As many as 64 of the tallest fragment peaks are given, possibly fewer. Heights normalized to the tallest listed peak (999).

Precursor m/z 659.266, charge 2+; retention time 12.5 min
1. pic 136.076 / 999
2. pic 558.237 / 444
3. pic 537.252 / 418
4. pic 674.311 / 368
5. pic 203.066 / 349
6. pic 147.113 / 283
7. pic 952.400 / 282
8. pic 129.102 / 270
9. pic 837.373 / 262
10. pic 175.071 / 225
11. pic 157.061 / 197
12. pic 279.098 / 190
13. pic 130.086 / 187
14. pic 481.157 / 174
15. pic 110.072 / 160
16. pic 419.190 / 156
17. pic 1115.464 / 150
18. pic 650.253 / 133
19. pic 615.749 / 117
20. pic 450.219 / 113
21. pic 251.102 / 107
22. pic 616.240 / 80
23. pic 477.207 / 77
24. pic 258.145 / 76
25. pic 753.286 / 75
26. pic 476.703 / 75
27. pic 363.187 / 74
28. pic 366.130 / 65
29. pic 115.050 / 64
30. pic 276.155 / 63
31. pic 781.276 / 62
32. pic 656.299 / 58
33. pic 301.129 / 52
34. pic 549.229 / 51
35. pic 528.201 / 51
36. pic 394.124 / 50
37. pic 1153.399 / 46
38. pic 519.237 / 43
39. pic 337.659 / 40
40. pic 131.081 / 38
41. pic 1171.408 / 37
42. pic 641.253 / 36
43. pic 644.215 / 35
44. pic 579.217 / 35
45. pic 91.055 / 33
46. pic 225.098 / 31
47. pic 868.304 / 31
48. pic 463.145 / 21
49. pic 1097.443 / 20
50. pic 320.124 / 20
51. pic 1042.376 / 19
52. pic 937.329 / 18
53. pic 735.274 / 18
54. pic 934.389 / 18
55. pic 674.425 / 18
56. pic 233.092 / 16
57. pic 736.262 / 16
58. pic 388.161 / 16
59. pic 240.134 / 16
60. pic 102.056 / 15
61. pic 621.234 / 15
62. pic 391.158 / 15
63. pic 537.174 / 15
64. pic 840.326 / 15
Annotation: 147.11 (y1 +K) | 276.16 (y2 +E) | 363.19 (y3 +S) | 450.22 (y4 +S) | 537.25 (y5 +S) | 674.31 (y6 +H) | 337.66 (y6^2+) | 837.37 (y7 +Y) | 419.19 (y7^2+) | 952.40 (y8 +D) | 476.70 (y8^2+) | 1115.46 (y9 +Y) | 558.24 (y9^2+) | 615.75 (y10^2+ +D) | 203.07 (b2 +SD) | 366.13 (b3 +Y) | 481.16 (b4 +D) | 644.22 (b5 +Y) | 781.28 (b6 +H) | 868.30 (b7 +S) | 1042.38 (b9 +SS) | 1171.41 (b10 +E) | 129.10 (y1-H2O) | 130.09 (y1-NH3) | 258.15 (y2-H2O) | 519.24 (y5-H2O) | 656.30 (y6-H2O) | 934.39 (y8-H2O) | 1097.44 (y9-H2O) | 549.23 (y9-H2O^2+) | 463.15 (b4-H2O) | 937.33 (b8-H2O) | 1153.40 (b10-H2O) | 175.07 (a2) | 753.29 (a6) | 225.10 (internal-HS) | 251.10 (internal-DY-CO) | 279.10 (internal-DY) | 301.13 (internal-YH) | 388.16 (internal-YHS) | 394.12 (internal-DYD) | 579.22 (internal-YDYH) | 102.06 (imm(E)) | 110.07 (imm(H)) | 136.08 (imm(Y)) | 477.21 (y8^2+ iso1)
Suggested sequence: SDYDYHSSSEK (0.99)
Modifications: none; Theoretical neutral mass: 1316.5157 Da; Share of listed intensity explained: 89%; Protein's organism: Homo sapiens; Stretches of unproven order: none

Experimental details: Organism of origin: Homo sapiens. The sample: material: peripheral blood mononuclear cell nuclear extract; treatment: none (nuclear proteome); extract: nuclear extract, FASP digest; method: label-free, SAX fractionation; fraction: SAX pH 6. How were the ions fragmented? By HCD.